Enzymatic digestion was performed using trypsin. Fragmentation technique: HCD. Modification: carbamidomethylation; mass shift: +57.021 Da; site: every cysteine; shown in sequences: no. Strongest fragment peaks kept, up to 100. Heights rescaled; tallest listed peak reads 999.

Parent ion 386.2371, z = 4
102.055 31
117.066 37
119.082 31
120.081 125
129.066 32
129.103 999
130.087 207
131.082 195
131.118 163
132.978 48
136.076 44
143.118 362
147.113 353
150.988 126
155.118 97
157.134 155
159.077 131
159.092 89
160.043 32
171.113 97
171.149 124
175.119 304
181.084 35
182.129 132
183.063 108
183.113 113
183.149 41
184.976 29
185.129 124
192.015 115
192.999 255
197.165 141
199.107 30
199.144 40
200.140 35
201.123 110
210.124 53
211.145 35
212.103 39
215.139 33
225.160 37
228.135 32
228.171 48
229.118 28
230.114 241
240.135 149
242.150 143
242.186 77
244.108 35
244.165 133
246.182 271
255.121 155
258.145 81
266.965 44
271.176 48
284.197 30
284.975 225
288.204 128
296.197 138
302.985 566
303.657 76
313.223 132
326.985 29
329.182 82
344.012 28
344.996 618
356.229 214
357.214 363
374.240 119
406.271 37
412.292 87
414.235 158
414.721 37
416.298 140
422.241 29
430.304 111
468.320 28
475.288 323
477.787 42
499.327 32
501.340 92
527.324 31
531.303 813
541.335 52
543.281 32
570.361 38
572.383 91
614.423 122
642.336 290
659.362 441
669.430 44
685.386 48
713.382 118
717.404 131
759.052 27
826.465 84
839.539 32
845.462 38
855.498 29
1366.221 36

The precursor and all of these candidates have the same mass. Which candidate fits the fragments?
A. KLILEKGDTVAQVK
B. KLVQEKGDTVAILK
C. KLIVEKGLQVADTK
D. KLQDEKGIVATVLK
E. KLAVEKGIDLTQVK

Candidate E: KLAVEKGIDLTQVK. b and y ions that find a matching peak: 4 for A, 2 for B, 2 for C, 2 for D and 11 for E.

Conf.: almost certain
Peak annotations: 129.103 = y(1)-H2O, 357.214 = y(3)-NH3, 147.113 = y(1), 475.288 = y(4), 246.182 = y(2), 356.229 = y(3)-H2O, 130.087 = y(1)-NH3, 296.197 = b(3)-NH3, 313.223 = b(3), 374.240 = y(3), 412.292 = b(4), 242.186 = b(2), 541.335 = b(5), 685.386 = y(6)-H2O, 228.171 = y(2)-H2O, 669.430 = b(6), 477.787 = b(9)^2, 570.361 = y(5)-H2O, 225.160 = b(2)-NH3, 839.539 = b(8), 102.055 = E immonium, 855.498 = y(8)-H2O